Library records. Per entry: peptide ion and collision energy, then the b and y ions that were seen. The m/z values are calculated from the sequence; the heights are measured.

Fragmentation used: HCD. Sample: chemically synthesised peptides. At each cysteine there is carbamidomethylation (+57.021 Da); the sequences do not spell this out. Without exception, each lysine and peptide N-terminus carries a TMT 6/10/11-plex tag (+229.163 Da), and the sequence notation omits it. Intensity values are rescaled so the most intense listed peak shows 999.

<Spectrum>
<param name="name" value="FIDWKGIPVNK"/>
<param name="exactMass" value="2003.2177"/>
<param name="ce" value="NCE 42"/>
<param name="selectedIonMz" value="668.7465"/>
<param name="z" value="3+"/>
<mz>343.724 376.276 377.239 490.323 574.847 589.387 603.358 605.350 607.405 659.900 686.440 700.445 757.958 791.429 799.524 814.500 814.982 856.545 1148.687 1205.708 1318.792</mz>
<abundance>20 240 440 519 150 150 420 679 50 150 999 180 40 60 30 30 30 100 20 40 20</abundance>
<ion>"y4++" "y1" "b1" "b2" "b5++" "y3" "b6++" "b3" "y7++" "b7++" "y4" "y8++" "y9++" "b4" "y5" "y10++" "b10++" "y6" "b5" "b6" "b7"</ion>
</Spectrum>

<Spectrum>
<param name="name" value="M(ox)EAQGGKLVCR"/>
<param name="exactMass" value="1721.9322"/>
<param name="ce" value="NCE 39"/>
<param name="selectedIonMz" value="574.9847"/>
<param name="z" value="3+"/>
<mz>175.119 335.150 377.206 434.218 452.784 481.294 506.248 509.805 547.302 573.834 577.285 588.826 609.353 645.368 673.874 694.902 774.918 1018.603 1346.741</mz>
<abundance>999 81 64 81 32 81 113 161 113 145 97 242 709 129 596 145 193 32 48</abundance>
<ion>"y1" "y2" "b1" "y3" "y5++" "y6++" "b2" "y7++" "y4" "y8++" "b3" "b7++" "y9++" "b8++" "y10++" "b9++" "b10++" "y7" "y10"</ion>
</Spectrum>

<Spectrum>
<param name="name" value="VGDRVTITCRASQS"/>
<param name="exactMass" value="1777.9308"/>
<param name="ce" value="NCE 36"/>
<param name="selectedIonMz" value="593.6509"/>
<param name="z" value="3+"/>
<mz>106.050 234.108 329.198 329.239 485.798 501.287 536.322 616.337 639.833 725.857 809.357 922.441 1023.489 1122.557</mz>
<abundance>166 166 999 166 333 999 500 333 999 166 833 166 333 333</abundance>
<ion>"y1" "y2" "b4++" "b1" "b7++" "b3" "b8++" "b9++" "y11++" "y13++" "y7" "y8" "y9" "y10"</ion>
</Spectrum>

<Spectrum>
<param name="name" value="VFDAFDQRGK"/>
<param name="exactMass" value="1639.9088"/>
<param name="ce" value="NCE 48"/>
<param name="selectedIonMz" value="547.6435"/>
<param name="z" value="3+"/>
<mz>295.203 329.239 359.232 376.276 416.746 433.297 476.307 525.798 591.334 656.846 662.371 717.457 809.440 924.466 1050.589</mz>
<abundance>90 679 999 190 10 999 160 70 849 10 240 40 30 60 10</abundance>
<ion>"y3++" "b1" "y4++" "y1" "y5++" "y2" "b2" "y7++" "b3" "y9++" "b4" "y4" "b5" "b6" "y7"</ion>
</Spectrum>

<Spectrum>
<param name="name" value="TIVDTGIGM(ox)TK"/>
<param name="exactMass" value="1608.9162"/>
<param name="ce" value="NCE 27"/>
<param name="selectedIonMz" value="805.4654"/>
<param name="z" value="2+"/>
<mz>331.218 376.276 444.302 477.323 543.370 624.359 658.397 681.380 759.445 816.466 851.486 929.551 952.534 986.572 1067.560 1133.607 1166.629 1279.713</mz>
<abundance>420 270 410 120 360 50 999 230 210 130 150 200 440 90 170 40 90 70</abundance>
<ion>"b1" "y1" "b2" "y2" "b3" "y3" "b4" "y4" "b5" "b6" "y6" "b7" "y7" "b8" "y8" "b9" "y9" "y10"</ion>
</Spectrum>